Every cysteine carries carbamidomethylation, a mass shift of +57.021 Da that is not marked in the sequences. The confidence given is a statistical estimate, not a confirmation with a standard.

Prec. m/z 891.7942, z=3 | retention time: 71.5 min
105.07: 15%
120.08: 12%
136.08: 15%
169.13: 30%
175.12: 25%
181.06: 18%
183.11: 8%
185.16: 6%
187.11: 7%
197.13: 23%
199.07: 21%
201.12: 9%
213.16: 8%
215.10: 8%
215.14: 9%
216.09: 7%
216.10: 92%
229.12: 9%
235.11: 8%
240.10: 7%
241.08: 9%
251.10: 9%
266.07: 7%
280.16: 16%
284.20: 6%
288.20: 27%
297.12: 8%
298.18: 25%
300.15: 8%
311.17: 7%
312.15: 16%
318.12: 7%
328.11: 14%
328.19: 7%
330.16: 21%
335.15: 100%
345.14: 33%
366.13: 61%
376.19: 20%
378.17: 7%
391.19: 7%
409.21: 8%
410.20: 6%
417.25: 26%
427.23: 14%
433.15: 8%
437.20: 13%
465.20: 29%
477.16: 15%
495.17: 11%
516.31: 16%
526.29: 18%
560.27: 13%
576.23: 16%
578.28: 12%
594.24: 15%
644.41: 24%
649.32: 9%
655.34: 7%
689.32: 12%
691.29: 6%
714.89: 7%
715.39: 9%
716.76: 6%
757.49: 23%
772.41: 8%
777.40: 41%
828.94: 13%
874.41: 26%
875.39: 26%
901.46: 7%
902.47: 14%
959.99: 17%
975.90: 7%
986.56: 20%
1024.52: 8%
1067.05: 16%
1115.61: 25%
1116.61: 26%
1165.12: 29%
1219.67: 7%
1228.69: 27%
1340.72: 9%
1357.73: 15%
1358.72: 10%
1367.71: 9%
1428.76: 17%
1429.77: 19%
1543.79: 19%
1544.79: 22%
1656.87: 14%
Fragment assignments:
b2: 216.10
b3: 345.14
y20++: 1165.12
y10: 1228.69
y2: 288.20
y9 13C: 1116.61
y3: 417.25
int PVT: 298.18
y1: 175.12
y9: 1115.61
y5: 644.41
y6: 757.49
y13 13C: 1544.79
b2-NH3: 199.07
int TLD: 330.16
int LDF: 376.19
y8: 986.56
y12 13C: 1429.77
y13: 1543.79
int PVTLD: 526.29
y12: 1428.76
y16++: 959.99
y4: 516.31
int TLD-H2O: 312.15
int PVT-H2O: 280.16
y18++: 1067.05
y11: 1357.73
b3-NH3: 328.11
y15++: 902.47
y14: 1656.87
y14++: 828.94
Imm-F: 120.08
y12++ 13C: 715.39
y11-NH3: 1340.72
int LDA: 300.15
y13++: 772.41
y12++: 714.89
Interpretation: SQEPVTLDFLDAELENDIKVEIR - confident
Modifications: none
Elemental formula: C117H189N29O42
Theoretical neutral mass: 2672.3545 Da
Backbone bonds with an ion: 18 of 22
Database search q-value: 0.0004
Protein: Voltage-dependent calcium channel subunit alpha-2/delta-1 (CACNA2D1, P54289)
Species: Homo sapiens
Neutral mass: 2672.361 Da

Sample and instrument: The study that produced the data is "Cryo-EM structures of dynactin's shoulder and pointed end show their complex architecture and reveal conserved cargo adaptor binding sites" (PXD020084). Organism: Homo sapiens. The sample: run type: fraction series; material: purified dynactin complex from brain; treatment: BS3 crosslinking; dose: 1.5 mM BS3; time: 2 hours crosslinking at 4 °C; extract: peptide size exclusion crosslink enrichment; fraction: SEC fraction 10. The proteins underwent trypsin digestion. The experiment used Orbitrap Fusion Lumos as its mass spectrometer.